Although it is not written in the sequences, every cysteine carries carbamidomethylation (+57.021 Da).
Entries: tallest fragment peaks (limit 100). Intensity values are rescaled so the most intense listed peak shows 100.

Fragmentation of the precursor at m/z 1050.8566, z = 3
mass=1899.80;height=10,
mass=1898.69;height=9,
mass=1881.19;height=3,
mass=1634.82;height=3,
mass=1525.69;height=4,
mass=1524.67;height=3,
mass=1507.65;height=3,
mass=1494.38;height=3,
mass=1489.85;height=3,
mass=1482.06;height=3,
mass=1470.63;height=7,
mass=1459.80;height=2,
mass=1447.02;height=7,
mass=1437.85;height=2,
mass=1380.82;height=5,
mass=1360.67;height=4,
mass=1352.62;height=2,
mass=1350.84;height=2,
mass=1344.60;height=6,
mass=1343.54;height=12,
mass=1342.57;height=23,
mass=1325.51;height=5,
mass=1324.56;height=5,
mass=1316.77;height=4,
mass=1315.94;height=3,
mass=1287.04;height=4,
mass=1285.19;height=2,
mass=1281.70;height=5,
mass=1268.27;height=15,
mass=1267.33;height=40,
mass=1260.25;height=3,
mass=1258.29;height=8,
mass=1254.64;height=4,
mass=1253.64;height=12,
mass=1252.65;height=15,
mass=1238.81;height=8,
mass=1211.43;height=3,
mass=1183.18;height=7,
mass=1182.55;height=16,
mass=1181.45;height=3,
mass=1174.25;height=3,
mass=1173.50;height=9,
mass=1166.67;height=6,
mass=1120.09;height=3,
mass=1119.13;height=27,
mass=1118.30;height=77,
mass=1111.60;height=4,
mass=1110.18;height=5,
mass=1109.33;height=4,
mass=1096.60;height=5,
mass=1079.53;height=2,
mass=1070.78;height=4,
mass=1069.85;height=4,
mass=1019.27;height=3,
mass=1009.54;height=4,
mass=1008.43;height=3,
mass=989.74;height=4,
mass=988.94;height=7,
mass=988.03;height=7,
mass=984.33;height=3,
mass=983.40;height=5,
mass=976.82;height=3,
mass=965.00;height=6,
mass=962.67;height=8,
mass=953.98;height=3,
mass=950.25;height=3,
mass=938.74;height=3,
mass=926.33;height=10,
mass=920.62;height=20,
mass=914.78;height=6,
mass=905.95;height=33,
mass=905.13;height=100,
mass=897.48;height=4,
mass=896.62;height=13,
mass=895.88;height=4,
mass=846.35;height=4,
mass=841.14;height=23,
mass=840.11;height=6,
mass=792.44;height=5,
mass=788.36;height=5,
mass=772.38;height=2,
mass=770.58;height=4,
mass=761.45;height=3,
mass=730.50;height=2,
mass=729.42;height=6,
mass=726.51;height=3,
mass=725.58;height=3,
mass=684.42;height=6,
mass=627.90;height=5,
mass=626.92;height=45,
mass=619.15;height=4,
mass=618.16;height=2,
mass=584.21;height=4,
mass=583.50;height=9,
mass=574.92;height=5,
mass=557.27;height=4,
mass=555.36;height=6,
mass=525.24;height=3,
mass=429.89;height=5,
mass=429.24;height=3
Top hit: GMADQDGLKPTIDKPSEDSPPLEMLGPRR
Match confidence: 0.99
Mods: none
Mass error: -0.2 ppm
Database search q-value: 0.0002
Organism: Homo sapiens
Neutral mass: 3149.548 Da
Annotated peaks: 583.50 is y10²⁺, 618.16 is b6, 626.92 is y11²⁺, 729.42 is y6, 730.50 is y6 isotope, 792.44 is y14²⁺, 841.14 is y15²⁺, 905.13 is y16²⁺, 926.33 is y25³⁺, 962.67 is y17²⁺, 1118.30 is y20²⁺, 1173.50 is y21-NH3²⁺ or y21-H2O²⁺, 1182.55 is y21²⁺, 1238.81 is y22²⁺, 1252.65 is y11, 1253.64 is y11 isotope, 1267.33 is y23²⁺, 1342.57 is b13, 1343.54 is b13 isotope, 1470.63 is b14, 1898.69 is b18, 1899.80 is b18 isotope

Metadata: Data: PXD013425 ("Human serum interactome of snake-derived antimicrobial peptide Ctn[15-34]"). Sampled organism(s): Homo sapiens. Protease: trypsin. Instrument: LTQ Orbitrap Velos; fragmentation: CID. The fragment scans are low resolution (about ±0.5 m/z).